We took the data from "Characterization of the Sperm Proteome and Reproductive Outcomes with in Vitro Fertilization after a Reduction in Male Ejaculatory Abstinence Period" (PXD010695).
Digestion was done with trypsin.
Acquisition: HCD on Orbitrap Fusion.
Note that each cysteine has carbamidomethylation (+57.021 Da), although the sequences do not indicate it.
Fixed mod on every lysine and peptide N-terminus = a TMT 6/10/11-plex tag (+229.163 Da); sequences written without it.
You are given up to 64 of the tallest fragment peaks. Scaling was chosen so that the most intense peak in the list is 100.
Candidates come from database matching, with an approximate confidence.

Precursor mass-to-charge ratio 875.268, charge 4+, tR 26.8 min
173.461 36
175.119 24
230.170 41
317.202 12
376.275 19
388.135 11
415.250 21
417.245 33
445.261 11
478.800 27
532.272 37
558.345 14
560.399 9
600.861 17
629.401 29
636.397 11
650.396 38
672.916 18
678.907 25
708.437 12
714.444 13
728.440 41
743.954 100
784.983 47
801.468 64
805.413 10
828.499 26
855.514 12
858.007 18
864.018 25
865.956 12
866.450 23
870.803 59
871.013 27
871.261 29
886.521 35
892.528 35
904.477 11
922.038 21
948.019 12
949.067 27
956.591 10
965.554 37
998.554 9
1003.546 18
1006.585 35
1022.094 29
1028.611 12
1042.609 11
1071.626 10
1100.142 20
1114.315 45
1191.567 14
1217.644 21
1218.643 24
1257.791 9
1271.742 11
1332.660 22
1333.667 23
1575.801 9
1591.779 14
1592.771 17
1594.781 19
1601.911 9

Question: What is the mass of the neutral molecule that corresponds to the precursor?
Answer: Taking the proton mass 1.00728 off the m/z and then multiplying by 4 gives 3497.043 Da.

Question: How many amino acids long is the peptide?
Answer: Residues: 26.

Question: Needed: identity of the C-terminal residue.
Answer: Residue: lysine (K).

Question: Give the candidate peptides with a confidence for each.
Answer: GQPSKPFVGVLSAGIN[Deamidated]AASPNKELAK
Estimated confidence: 0.99

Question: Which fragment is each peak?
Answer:
mz,ion
230.170,tag ion
376.275,y1
415.250,b2
478.800,b5^2
560.399,y3
600.861,b7^2
629.401,y7^2
650.396,b8^2
672.916,y8^2
678.907,b9^2
708.437,y9^2
728.440,b10^2
743.954,y10^2
784.983,b11^2
801.468,y11^2
828.499,b12^2
858.007,y12^2
864.018,b13^2
871.013,parent-17^4
871.261,parent-17^4 M+1
886.521,y13^2
892.528,b14^2
922.038,y14^2
949.067,b15^2
956.591,b5
965.554,y15^2
1006.585,b16^2
1022.094,y16^2
1028.611,y24^3
1071.626,y17^2
1100.142,y18^2
1257.791,y7
1271.742,y21^2